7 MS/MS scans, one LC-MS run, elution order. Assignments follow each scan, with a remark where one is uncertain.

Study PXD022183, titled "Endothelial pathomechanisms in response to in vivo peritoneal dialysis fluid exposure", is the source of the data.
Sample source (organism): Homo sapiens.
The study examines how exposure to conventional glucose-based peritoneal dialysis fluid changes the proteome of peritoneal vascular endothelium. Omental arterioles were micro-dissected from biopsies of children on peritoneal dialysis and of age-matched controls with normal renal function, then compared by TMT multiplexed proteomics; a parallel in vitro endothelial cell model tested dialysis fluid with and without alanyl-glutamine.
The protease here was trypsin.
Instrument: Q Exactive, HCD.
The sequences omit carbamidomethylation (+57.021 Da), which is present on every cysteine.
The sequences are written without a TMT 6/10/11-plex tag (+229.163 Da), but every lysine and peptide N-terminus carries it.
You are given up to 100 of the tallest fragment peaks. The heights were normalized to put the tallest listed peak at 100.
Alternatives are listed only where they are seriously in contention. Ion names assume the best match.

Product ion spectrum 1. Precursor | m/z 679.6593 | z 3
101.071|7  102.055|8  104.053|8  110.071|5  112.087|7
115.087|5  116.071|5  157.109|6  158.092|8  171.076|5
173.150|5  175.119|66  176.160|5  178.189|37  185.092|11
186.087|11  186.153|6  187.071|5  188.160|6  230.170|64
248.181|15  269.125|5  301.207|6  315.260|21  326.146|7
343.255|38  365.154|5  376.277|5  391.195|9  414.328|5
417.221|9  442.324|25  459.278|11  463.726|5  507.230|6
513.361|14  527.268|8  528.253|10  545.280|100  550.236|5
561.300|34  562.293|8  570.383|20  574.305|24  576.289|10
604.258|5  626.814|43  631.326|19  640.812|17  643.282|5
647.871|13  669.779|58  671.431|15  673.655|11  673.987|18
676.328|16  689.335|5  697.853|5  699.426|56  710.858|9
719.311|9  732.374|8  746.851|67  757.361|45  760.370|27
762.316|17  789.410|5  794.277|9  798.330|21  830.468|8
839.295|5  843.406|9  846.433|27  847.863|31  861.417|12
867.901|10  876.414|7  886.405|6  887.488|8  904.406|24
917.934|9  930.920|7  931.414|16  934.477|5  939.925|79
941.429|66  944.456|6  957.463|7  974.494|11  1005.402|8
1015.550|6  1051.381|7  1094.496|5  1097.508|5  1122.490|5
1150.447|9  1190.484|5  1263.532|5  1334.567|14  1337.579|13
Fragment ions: [(175.119, "y1+ +R"), (417.221, "y4+ +GGQ"), (545.280, "y5+ +Q"), (757.361, "y7+ +PD"), (604.258, "y11++"), (669.779, "y12++ +M"), (798.330, "y15++ +AGE"), (847.863, "y16++ +V"), (343.255, "b1+ +L"), (442.324, "b2+ +V"), (513.361, "b3+ +A"), (570.383, "b4+ +G"), (699.426, "b5+ +E"), (830.468, "b6+ +M"), (887.488, "b7+ +G"), (1015.550, "b8+ +Q"), (157.109, "y1-H2O+"), (158.092, "y1-NH3+"), (528.253, "y5-NH3+"), (643.282, "y6-NH3+"), (1005.402, "y9-NH3+"), (1190.484, "y11-NH3+"), (315.260, "a1+"), (414.328, "a2+"), (671.431, "a5+"), (673.655, "prec-H2O+++"), (673.987, "prec-NH3+++"), (101.071, "Q immonium"), (102.055, "E immonium"), (104.053, "M immonium"), (112.087, "R-NH3 immonium"), (230.170, "cleaved tag")]
Match: LVAGEMGQNEPDQGGQR, carrying a sodium ion in place of a proton (+21.982 Da) at an undetermined site
Match confidence: 90%
Organism: Homo sapiens
Precursor neutral mass: 2035.956 Da

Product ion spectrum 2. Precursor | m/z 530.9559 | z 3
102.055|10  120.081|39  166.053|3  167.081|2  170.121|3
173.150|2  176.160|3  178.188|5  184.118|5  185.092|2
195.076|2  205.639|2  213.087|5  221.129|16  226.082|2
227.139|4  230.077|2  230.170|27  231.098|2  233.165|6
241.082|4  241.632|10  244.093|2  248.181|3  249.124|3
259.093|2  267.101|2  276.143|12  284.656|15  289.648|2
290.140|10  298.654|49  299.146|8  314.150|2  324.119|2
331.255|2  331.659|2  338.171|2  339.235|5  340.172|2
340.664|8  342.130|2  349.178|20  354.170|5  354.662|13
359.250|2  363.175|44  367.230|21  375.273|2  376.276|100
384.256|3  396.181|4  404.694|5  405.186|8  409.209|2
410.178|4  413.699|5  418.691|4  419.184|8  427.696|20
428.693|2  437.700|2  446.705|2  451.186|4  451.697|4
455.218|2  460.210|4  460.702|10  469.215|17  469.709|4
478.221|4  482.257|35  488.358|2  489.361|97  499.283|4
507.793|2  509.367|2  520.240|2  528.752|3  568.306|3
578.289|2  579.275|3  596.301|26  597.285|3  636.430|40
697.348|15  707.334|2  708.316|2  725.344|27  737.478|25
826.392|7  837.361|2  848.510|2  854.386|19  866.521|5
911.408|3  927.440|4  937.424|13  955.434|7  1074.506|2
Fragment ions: [(376.276, "y1+ +K"), (489.361, "y2+ +L"), (636.430, "y3+ +F"), (737.478, "y4+ +T"), (866.521, "y5+ +E"), (367.230, "b1+ +H"), (184.118, "b1++"), (482.257, "b2+ +D"), (241.632, "b2++"), (596.301, "b3+ +N"), (298.654, "b3++"), (725.344, "b4+ +E"), (363.175, "b4++"), (854.386, "b5+ +E"), (427.696, "b5++"), (955.434, "b6+ +T"), (478.221, "b6++"), (359.250, "y1-NH3+"), (848.510, "y5-H2O+"), (578.289, "b3-H2O+"), (579.275, "b3-NH3+"), (289.648, "b3-H2O++"), (290.140, "b3-NH3++"), (707.334, "b4-H2O+"), (708.316, "b4-NH3+"), (354.170, "b4-H2O++"), (354.662, "b4-NH3++"), (837.361, "b5-NH3+"), (418.691, "b5-H2O++"), (419.184, "b5-NH3++"), (937.424, "b6-H2O+"), (469.215, "b6-H2O++"), (469.709, "b6-NH3++"), (339.235, "a1+"), (568.306, "a3+"), (697.348, "a4+"), (826.392, "a5+"), (927.440, "a6+"), (213.087, "int ET-H2O"), (221.129, "int TF-CO"), (226.082, "int NE-H2O"), (230.077, "int DN"), (231.098, "int ET"), (241.082, "int EE-H2O"), (244.093, "int NE"), (249.124, "int TF"), (259.093, "int EE"), (102.055, "E immonium"), (120.081, "F immonium"), (230.170, "cleaved tag")]
Match: HDNEETFLK
Match confidence: 99%
Modifications: only the fixed ones
Theoretical neutral mass: 1589.8455 Da
Matched intensity: 79%
Organism: Homo sapiens
Precursor neutral mass: 1589.846 Da

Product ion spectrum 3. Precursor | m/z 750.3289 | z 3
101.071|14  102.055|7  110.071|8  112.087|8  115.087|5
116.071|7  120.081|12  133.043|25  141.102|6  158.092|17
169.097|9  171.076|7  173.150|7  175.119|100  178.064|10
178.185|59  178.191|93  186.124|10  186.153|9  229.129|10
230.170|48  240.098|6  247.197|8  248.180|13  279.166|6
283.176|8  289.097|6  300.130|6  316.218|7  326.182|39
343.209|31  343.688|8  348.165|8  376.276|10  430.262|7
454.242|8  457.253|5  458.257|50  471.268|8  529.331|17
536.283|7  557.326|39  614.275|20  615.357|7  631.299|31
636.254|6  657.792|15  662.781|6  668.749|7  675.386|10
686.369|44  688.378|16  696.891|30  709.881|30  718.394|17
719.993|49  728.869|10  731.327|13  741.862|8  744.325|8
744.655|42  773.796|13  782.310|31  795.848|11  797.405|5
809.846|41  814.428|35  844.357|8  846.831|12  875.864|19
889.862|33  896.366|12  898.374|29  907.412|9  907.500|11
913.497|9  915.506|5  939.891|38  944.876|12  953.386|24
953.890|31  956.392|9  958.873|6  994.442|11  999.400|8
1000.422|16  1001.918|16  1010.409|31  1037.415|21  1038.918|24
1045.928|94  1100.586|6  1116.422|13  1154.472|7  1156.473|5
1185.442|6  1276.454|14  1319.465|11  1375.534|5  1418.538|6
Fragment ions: [(175.119, "y1+ +R"), (343.209, "y3+ +PA"), (471.268, "y4+ +Q"), (631.299, "y5+ +C"), (668.749, "y10++"), (846.831, "y13++ +EQV"), (896.366, "y14++ +V"), (953.386, "y15++ +N"), (458.257, "b2+ +NN"), (557.326, "b3+ +V"), (686.369, "b4+ +E"), (814.428, "b5+ +Q"), (913.497, "b6+ +V"), (158.092, "y1-NH3+"), (229.129, "y2-NH3+"), (326.182, "y3-NH3+"), (454.242, "y4-NH3+"), (614.275, "y5-NH3+"), (999.400, "y8-NH3+"), (1319.465, "y10-NH3+"), (1418.538, "y11-NH3+"), (773.796, "y12-NH3++"), (944.876, "y15-NH3++"), (797.405, "b5-NH3+"), (316.218, "a1+"), (430.262, "a2+"), (529.331, "a3+"), (744.325, "prec-H2O+++"), (744.655, "prec-NH3+++"), (101.071, "Q immonium"), (102.055, "E immonium"), (112.087, "R-NH3 immonium"), (120.081, "F immonium"), (133.043, "C(cam) immonium"), (230.170, "cleaved tag"), (953.890, "y15++ isotope")]
Match: NNVEQVCCSFECQPAR and a sodium ion in place of a proton (+21.982 Da), position not fixed by the fragments
Match confidence: 90%
Organism: Homo sapiens
Precursor neutral mass: 2247.965 Da

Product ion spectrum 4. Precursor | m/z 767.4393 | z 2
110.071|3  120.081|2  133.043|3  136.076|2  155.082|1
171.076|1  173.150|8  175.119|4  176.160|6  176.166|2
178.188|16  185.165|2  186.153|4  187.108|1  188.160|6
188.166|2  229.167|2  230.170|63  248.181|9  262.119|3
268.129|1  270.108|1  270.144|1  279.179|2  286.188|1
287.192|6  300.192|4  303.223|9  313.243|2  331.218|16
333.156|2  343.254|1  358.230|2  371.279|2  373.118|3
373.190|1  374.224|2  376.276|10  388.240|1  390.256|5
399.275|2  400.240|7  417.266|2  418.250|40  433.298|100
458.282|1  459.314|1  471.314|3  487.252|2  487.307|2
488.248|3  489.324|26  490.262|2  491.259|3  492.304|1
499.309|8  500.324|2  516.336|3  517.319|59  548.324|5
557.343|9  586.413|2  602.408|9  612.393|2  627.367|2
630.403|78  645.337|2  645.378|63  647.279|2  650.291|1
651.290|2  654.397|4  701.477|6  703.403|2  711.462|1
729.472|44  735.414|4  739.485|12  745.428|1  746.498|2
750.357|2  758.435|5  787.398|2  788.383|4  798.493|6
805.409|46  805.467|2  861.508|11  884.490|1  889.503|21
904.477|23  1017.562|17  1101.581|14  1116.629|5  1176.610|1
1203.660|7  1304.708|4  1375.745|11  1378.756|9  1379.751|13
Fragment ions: [(376.276, "y1+ +K"), (433.298, "y2+ +G"), (548.324, "y3+ +D"), (645.378, "y4+ +P"), (805.409, "y5+ +C"), (904.477, "y6+ +V"), (1017.562, "y7+ +L"), (1116.629, "y8+ +V"), (1203.660, "y9+ +S"), (331.218, "b1+ +T"), (418.250, "b2+ +S"), (517.319, "b3+ +V"), (630.403, "b4+ +L"), (729.472, "b5+ +V"), (889.503, "b6+ +C"), (1101.581, "b8+ +PD"), (627.367, "y4-H2O+"), (787.398, "y5-H2O+"), (788.383, "y5-NH3+"), (400.240, "b2-H2O+"), (499.309, "b3-H2O+"), (612.393, "b4-H2O+"), (711.462, "b5-H2O+"), (303.223, "a1+"), (390.256, "a2+"), (489.324, "a3+"), (602.408, "a4+"), (701.477, "a5+"), (861.508, "a6+"), (758.435, "prec-H2O++"), (187.108, "int SV"), (270.108, "int PDG"), (300.192, "int SVL"), (373.118, "int CPD"), (373.190, "int LVC"), (133.043, "C(cam) immonium"), (230.170, "cleaved tag")]
Match: TSVLVCPDGK
Match confidence: 99%
Modifications: only the fixed ones
Theoretical neutral mass: 1532.8638 Da
Matched intensity: 77%
Precursor neutral mass: 1532.864 Da

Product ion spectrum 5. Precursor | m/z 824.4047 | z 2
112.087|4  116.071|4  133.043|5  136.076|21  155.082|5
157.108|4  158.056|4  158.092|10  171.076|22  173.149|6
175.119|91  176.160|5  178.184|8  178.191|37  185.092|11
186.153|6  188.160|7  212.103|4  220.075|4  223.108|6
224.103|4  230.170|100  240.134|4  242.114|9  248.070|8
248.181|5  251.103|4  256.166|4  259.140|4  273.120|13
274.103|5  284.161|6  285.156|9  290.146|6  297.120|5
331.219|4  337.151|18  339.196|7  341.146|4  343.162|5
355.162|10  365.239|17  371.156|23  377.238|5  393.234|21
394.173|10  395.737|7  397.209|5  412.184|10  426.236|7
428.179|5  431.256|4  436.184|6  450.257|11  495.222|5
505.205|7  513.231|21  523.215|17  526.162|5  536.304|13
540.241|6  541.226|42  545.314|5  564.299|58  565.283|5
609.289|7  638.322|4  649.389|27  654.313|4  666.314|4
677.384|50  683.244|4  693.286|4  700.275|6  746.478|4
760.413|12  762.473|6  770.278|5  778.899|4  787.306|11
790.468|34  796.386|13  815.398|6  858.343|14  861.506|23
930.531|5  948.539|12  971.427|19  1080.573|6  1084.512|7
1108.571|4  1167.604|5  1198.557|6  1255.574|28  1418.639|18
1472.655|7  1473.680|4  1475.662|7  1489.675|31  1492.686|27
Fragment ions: [(175.119, "y1+ +R"), (290.146, "y2+ +D"), (540.241, "y4+ +SY"), (700.275, "y5+ +C"), (787.306, "y6+ +S"), (858.343, "y7+ +A"), (971.427, "y8+ +L"), (1084.512, "y9+ +I"), (1198.557, "y10+ +N"), (1255.574, "y11+ +G"), (393.234, "b1+ +Y"), (450.257, "b2+ +G"), (564.299, "b3+ +N"), (677.384, "b4+ +I"), (790.468, "b5+ +L"), (861.506, "b6+ +A"), (948.539, "b7+ +S"), (1108.571, "b8+ +C"), (1473.680, "b11+ +SYD"), (157.108, "y1-H2O+"), (158.092, "y1-NH3+"), (273.120, "y2-NH3+"), (436.184, "y3-NH3+"), (523.215, "y4-NH3+"), (683.244, "y5-NH3+"), (770.278, "y6-NH3+"), (930.531, "b7-H2O+"), (365.239, "a1+"), (536.304, "a3+"), (649.389, "a4+"), (762.473, "a5+"), (1080.573, "a8+"), (815.398, "prec-H2O++"), (220.075, "int SC-CO"), (223.108, "int SY-CO"), (248.070, "int SC"), (251.103, "int SY"), (285.156, "int GNI"), (526.162, "int CSYD"), (112.087, "R-NH3 immonium"), (133.043, "C(cam) immonium"), (136.076, "Y immonium"), (230.170, "cleaved tag")]
Match: YGNILASCSYDR
Match confidence: 99%
Modifications: only the fixed ones
Theoretical neutral mass: 1646.7925 Da
Matched intensity: 58%
Organism: Homo sapiens
Precursor neutral mass: 1646.795 Da

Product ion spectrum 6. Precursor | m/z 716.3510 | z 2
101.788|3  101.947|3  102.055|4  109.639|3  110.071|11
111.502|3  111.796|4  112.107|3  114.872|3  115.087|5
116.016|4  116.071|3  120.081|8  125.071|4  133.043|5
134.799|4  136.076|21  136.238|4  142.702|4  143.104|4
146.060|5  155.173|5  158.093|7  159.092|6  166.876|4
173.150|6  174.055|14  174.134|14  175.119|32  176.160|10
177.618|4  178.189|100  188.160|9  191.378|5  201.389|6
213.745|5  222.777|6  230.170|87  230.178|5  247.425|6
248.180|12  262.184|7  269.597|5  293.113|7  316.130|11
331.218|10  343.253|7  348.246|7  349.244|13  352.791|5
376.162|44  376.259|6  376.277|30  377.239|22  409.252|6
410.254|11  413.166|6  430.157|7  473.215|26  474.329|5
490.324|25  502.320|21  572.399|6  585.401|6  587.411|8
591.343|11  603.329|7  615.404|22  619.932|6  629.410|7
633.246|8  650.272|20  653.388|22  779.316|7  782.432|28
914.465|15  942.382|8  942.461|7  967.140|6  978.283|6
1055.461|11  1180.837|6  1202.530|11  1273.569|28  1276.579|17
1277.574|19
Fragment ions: [(175.119, "y1+ +R"), (650.272, "y4+ +CPW(+31.99)"), (779.316, "y5+ +E"), (942.382, "y6+ +Y"), (1055.461, "y7+ +L"), (377.239, "b1+ +F"), (490.324, "b2+ +L"), (653.388, "b3+ +Y"), (782.432, "b4+ +E"), (942.461, "b5+ +C"), (158.093, "y1-NH3+"), (376.162, "y2-NH3+"), (473.215, "y3-NH3+"), (633.246, "y4-NH3+"), (349.244, "a1+"), (914.465, "a5+"), (102.055, "E immonium"), (120.081, "F immonium"), (133.043, "C(cam) immonium"), (136.076, "Y immonium"), (159.092, "W immonium"), (230.170, "cleaved tag")]
Match: FLYECPW(+31.99)R
Match confidence: 90%
Modifications: dioxidation on W7
Theoretical neutral mass: 1430.6856 Da
Matched intensity: 42%
Organism: Homo sapiens
Precursor neutral mass: 1430.687 Da

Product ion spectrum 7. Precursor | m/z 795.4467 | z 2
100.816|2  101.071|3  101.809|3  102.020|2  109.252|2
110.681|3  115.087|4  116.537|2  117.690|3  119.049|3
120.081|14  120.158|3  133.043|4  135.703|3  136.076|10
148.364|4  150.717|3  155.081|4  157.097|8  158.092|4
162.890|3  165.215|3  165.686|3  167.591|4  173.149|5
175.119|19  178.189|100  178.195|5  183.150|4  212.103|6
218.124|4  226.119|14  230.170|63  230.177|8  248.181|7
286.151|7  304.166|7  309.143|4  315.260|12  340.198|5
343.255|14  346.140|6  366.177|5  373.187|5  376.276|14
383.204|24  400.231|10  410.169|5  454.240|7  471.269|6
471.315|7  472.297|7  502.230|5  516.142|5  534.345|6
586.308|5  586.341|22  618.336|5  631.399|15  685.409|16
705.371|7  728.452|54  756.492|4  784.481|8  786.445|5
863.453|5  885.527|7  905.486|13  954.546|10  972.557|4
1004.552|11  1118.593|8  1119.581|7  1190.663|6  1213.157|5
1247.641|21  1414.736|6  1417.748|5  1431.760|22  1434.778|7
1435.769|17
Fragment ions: [(175.119, "y1+ +R"), (400.231, "y3+ +PQ"), (471.269, "y4+ +A"), (618.336, "y5+ +F"), (705.371, "y6+ +S"), (905.486, "y8+ +VT"), (1004.552, "y9+ +V"), (1119.581, "y10+ +N(+0.98)"), (1247.641, "y11+ +Q"), (343.255, "b1+ +I"), (471.315, "b2+ +Q"), (586.341, "b3+ +N(+0.98)"), (685.409, "b4+ +V"), (784.481, "b5+ +V"), (885.527, "b6+ +T"), (972.557, "b7+ +S"), (1190.663, "b9+ +FA"), (158.092, "y1-NH3+"), (286.151, "y2-NH3+"), (383.204, "y3-NH3+"), (454.240, "y4-NH3+"), (954.546, "b7-H2O+"), (315.260, "a1+"), (786.445, "prec-H2O++"), (101.071, "Q immonium"), (120.081, "F immonium"), (230.170, "cleaved tag")]
Match: IQN(+0.98)VVTSFAPQR
Match confidence: 75%
Also possible: IQ(+0.98)NVVTSFAPQR (confidence 20%)
Too few site-determining ions to place the modification firmly.
Organism: Homo sapiens
Precursor neutral mass: 1588.879 Da